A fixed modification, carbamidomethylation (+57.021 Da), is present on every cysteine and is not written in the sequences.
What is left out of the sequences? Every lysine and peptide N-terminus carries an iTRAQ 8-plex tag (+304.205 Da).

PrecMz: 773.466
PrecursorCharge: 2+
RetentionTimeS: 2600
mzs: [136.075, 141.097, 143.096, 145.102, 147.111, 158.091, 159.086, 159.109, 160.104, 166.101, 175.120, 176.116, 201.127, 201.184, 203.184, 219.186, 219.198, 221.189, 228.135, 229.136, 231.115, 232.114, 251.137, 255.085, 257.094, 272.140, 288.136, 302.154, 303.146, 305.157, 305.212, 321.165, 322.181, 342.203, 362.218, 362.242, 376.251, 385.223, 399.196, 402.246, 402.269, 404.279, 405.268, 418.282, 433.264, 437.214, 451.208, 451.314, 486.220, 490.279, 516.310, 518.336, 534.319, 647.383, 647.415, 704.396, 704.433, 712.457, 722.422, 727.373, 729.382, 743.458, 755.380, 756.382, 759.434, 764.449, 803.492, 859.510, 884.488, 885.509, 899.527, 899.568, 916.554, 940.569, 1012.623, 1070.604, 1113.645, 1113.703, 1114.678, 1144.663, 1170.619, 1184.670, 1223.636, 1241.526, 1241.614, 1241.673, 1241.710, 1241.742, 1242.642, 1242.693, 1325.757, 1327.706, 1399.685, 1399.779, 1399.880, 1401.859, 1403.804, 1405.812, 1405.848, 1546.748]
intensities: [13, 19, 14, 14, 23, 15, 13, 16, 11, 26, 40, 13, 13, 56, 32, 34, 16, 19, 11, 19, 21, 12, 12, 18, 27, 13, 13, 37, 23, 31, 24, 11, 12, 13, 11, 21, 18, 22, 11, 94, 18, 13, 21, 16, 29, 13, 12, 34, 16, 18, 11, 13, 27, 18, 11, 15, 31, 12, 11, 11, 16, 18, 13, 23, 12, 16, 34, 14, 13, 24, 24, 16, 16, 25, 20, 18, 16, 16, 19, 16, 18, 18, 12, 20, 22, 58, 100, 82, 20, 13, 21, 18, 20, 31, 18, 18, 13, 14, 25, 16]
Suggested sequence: GATIGVLLDLNR
Estimated confidence: 0.99
Modified residues: only the fixed ones
Molecular formula: C61[13C]7H120N19[15N]O20
Theoretical neutral mass: 1544.9193 Da
Intensity explained: 20%
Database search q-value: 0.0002
Source protein: Tripartite motif containing 9 (TRIM9, A0ABI7WG88)
Taxon: Felis catus
Stretches of unproven order: G1-A2, L7-D9, L10-N11
Fragment annotation:
- 402.246: y3
- 175.120: y1
- 803.492: b6
- 704.433: b5
- 433.264: b2
- 534.319: b3
- 305.212: whole tag
- 899.527: y8
- 385.223: y3-17
- 1012.623: y9
- 764.449: precursor-18^2
- 1113.645: y10
- 158.091: y1-17
- 272.140: y2-17
- 516.310: b3-18
- 647.415: b4

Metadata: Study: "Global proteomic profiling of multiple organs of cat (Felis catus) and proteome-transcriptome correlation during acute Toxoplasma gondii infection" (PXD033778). The sample originates from Felis catus. Experimental condition: time: 7 days post-infection. Digestion enzyme: trypsin. Tandem mass spectra were obtained on TripleTOF 5600.